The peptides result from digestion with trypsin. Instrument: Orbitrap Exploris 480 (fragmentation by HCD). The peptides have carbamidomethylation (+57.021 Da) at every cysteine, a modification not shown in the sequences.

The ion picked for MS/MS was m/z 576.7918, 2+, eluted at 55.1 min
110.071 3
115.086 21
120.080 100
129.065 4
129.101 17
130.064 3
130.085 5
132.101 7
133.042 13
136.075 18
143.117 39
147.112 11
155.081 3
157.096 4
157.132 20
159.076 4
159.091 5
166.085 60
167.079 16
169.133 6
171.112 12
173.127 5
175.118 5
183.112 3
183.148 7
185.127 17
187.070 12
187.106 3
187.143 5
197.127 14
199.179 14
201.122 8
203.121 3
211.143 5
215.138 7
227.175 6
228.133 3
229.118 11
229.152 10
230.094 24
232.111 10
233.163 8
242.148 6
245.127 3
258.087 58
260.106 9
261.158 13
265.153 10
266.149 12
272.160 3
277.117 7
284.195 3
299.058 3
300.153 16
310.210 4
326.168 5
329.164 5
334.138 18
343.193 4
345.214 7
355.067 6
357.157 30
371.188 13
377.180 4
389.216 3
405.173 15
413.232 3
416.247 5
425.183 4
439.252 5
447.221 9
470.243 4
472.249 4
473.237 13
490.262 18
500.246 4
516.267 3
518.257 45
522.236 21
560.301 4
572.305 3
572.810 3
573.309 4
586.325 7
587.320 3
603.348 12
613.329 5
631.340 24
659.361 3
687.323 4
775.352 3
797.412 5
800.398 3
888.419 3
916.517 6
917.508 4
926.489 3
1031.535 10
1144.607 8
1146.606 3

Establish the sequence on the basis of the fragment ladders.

Since the precursor at m/z 576.7918 has charge 2+, its neutral mass is 1151.569 Da.

In the y series, reading runs from the C-terminus and begins at water plus a proton (19.018):
y1 166.085: +147.067 = F
y2 265.153: +99.068 = V
y3 425.183: +160.030 = C(+57.02)
y4 522.236: +97.053 = P
Final y -> MH+: 630.34 = a gap of unknown composition

Beginning at a proton (1.007), read the b ions from the N-terminus:
b2 185.127: +184.120 = a gap that may be A + L/I (this step gives no order)
b3 242.148: +57.021 = G
b4 371.188: +129.040 = E
b5 518.257: +147.069 = F
b6 631.340: +113.083 = L/I
b8 888.419: +257.079 = a gap that may be C(+57.02) + P (this step gives no order)
From the last b ion to the whole peptide (MH+ - H2O): 246.15 = a gap that may be F + V (this step gives no order)

Sequence with mass gaps: <gap 184.120>GEFLPCVF. Any L could be I.

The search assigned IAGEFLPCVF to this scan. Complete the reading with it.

184.120 = IA (calculated 184.121)
Whole peptide: calculated 1151.569 Da, measured 1151.569.

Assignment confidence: 99%
Peak labels: 166.085 -> y1, 265.153 -> y2, 425.183 -> y3, 522.236 -> y4, 185.127 -> b2, 242.148 -> b3, 371.188 -> b4, 518.257 -> b5, 631.340 -> b6, 888.419 -> b8, 500.246 -> b5-H2O, 613.329 -> b6-H2O, 157.132 -> a2, 343.193 -> a4, 490.262 -> a5, 603.348 -> a6, 334.138 -> int(GEF), 357.157 -> int(PCV), 405.173 -> int(AGEF), 447.221 -> int(GEFL), 470.243 -> int(LPCV), 120.080 -> imm(F), 133.042 -> imm(C(cam))